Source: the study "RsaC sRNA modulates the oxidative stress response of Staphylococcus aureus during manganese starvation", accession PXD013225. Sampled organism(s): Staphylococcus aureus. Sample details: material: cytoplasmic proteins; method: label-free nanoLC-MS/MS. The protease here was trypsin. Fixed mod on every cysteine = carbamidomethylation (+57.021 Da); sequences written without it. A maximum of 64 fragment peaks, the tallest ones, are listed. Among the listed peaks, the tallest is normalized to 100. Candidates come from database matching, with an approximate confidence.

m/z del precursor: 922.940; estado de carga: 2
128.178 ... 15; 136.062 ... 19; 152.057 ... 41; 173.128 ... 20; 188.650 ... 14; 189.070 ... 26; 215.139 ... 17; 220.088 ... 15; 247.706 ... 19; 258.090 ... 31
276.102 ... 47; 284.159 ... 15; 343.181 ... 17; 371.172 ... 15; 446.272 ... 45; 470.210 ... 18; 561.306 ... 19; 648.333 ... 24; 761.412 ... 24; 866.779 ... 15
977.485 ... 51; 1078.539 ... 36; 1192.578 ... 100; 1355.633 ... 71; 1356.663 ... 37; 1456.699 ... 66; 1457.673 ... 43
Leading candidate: GMSLTYNTSELSDTGLR
P(correct): 99%
Calculated mass: 1843.8622 Da | Backbone bonds with an ion: 11 of 16 | Neutral mass: 1843.865 Da | Residues whose order the peaks leave open: G1-M2, S9-E10, T14-R17
Assigned peaks: {"y4": 446.272, "y5 +D": 561.306, "y6 +S": 648.333, "y7 +L": 761.412, "y9 +SE": 977.485, "y10 +T": 1078.539, "y11 +N": 1192.578, "y12 +Y": 1355.633, "y13 +T": 1456.699, "b2 +GM": 189.070, "b3 +S": 276.102, "b3-H2O": 258.090, "b4-H2O": 371.172, "int LT": 215.139}